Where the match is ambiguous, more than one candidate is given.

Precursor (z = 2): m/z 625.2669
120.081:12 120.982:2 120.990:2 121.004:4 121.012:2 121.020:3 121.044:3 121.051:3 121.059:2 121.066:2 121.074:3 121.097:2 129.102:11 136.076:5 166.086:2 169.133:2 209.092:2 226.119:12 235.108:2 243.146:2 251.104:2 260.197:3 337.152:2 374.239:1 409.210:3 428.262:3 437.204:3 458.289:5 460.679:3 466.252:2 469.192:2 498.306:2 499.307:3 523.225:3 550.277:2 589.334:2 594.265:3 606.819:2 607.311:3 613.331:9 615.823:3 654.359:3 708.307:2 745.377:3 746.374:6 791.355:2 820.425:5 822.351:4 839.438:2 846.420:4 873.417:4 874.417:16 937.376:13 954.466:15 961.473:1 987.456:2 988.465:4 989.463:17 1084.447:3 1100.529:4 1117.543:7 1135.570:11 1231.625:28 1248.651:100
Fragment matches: 166.086 y1 +F | 523.225 b4 | 594.265 b5 +A | 708.307 b6 +N | 822.351 b7 +N | 937.376 b8 +D | 469.192 b8^2 | 1084.447 b9 +F | 460.679 b8-NH3^2 | 120.081 immonium F
Putative IDs:
#1 HQEQANNDFF [90%]
Mods: none; Chemical formula: C54H72N16O19; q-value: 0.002; Observed mass: 1248.519 Da; Residues whose order the peaks leave open: H1-Q4
Looks chimeric with: RLVEDMENKI [z=2] - 260.197 y2 | 374.239 y3 | 498.306 b4 | 613.331 b5 | 873.417 b7 | 987.456 b8

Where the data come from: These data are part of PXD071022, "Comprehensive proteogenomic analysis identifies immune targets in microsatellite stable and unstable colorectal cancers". Sample: Homo sapiens. Digestion protocol: none (no protease). Tandem mass spectra were obtained on Orbitrap Ascend.